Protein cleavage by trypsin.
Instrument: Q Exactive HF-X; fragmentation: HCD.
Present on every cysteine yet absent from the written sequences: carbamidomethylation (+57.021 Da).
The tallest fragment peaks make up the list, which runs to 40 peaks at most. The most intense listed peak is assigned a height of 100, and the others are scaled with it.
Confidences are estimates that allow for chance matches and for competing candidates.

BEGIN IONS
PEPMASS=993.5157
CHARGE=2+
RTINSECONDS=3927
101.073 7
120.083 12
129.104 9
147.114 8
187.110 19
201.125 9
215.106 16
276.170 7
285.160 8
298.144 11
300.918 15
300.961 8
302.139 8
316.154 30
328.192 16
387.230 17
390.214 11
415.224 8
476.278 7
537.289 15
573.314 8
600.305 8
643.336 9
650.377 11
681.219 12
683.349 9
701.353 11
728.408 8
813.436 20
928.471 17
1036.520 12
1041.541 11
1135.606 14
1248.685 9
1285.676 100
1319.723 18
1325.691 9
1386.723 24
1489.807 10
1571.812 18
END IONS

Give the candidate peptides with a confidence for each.
ISDVGQTPFLDYLFNTR
Certainty: 99%
Close rivals: n/a

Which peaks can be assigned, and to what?
101.07 [imm(Q)], 120.08 [imm(F)], 187.11 [int(DV-28)], 201.13 [b2], 215.11 [int(DV)], 276.17 [y2], 285.16 [int(VGQ)], 298.14 [b3-18], 302.14 [int(SDV)], 316.15 [b3], 387.23 [a4], 390.21 [y3], 415.22 [b4], 537.29 [y4], 600.31 [b6], 643.34 [y10^2+], 650.38 [y5], 683.35 [b7-18], 701.35 [b7], 813.44 [y6], 928.47 [y7], 1041.54 [y8], 1285.68 [y10], 1386.72 [y11], 1571.81 [y13]

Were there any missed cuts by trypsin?
The peptide contains none.

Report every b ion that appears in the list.
b2, b3, b4, b6 and b7.

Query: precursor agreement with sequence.
Calculated m/z: 993.5020; error: +13.8 ppm.